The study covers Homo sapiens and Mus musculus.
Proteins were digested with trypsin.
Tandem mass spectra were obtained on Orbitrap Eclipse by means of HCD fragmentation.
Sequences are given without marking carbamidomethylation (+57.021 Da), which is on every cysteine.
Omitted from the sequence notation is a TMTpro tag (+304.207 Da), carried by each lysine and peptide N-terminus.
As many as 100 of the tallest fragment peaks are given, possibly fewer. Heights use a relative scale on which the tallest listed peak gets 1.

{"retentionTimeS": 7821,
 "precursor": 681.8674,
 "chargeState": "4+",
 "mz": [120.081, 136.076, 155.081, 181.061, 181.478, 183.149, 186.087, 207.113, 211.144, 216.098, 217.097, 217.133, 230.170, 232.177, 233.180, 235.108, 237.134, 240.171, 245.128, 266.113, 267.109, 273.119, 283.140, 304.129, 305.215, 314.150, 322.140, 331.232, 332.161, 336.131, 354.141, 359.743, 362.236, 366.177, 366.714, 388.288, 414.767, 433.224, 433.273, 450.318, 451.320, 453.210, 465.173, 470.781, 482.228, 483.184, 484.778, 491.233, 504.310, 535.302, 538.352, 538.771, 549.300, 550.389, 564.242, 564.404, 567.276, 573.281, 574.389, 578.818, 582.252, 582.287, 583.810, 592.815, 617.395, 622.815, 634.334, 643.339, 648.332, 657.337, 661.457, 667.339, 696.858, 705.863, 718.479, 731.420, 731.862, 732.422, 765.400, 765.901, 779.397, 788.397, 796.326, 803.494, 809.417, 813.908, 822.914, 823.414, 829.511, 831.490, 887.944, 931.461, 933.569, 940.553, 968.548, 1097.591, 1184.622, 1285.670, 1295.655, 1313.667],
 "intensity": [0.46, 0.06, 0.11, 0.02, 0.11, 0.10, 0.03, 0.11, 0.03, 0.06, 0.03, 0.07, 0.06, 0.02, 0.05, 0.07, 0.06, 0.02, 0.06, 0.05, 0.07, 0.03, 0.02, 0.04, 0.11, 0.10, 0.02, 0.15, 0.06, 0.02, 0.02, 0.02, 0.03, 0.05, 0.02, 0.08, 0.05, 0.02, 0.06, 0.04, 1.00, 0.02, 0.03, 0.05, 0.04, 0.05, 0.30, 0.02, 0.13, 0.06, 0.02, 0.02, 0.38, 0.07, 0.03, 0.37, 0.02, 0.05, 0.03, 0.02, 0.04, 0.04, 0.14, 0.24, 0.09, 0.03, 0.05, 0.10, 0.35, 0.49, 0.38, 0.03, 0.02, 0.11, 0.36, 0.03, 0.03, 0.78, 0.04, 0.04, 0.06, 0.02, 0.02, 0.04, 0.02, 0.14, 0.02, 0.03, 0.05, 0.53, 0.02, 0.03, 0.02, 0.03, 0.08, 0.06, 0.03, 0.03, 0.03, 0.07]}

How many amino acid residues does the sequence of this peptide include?
20 amino acid residues.

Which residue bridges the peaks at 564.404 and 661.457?
Observed 97.053, residue mass 97.053, matched to proline (P).

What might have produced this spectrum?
{"GAALDVHESEPFSFSQGPLK": "99%"}

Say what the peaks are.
[(451.320, "y1 +K"), (564.404, "y2 +L"), (661.457, "y3 +P"), (331.232, "y3(2+)"), (718.479, "y4 +G"), (359.743, "y4(2+)"), (933.569, "y6 +SQ"), (362.236, "b1 +G"), (433.273, "b2 +A"), (504.310, "b3 +A"), (617.395, "b4 +L"), (732.422, "b5 +D"), (831.490, "b6 +V"), (968.548, "b7 +H"), (484.778, "b7(2+)"), (1097.591, "b8 +E"), (549.300, "b8(2+)"), (1184.622, "b9 +S"), (592.815, "b9(2+)"), (1313.667, "b10 +E"), (657.337, "b10(2+)"), (705.863, "b11(2+) +P"), (779.397, "b12(2+) +F"), (822.914, "b13(2+) +S"), (829.511, "y5-NH3"), (583.810, "b9-H2O(2+)"), (1295.655, "b10-H2O"), (648.332, "b10-H2O(2+)"), (696.858, "b11-H2O(2+)"), (813.908, "b13-H2O(2+)"), (803.494, "a6"), (940.553, "a7"), (1285.670, "a10"), (155.081, "internal GP"), (183.149, "internal PL-CO"), (186.087, "internal QG"), (207.113, "internal FS-CO"), (211.144, "internal PL"), (216.098, "internal SQ"), (217.097, "internal FS-H2O"), (217.133, "internal PF-CO"), (235.108, "internal FS"), (237.134, "internal VH"), (245.128, "internal PF"), (267.109, "internal HE"), (273.119, "internal SQG"), (283.140, "internal QGP"), (304.129, "internal SFS-H2O"), (314.150, "internal PFS-H2O"), (322.140, "internal SFS"), (332.161, "internal PFS"), (336.131, "internal HES-H2O"), (354.141, "internal HES"), (366.177, "internal VHE"), (453.210, "internal VHES"), (483.184, "internal HESE"), (120.081, "immonium F"), (305.215, "tag ion"), (823.414, "b13(2+)+i")]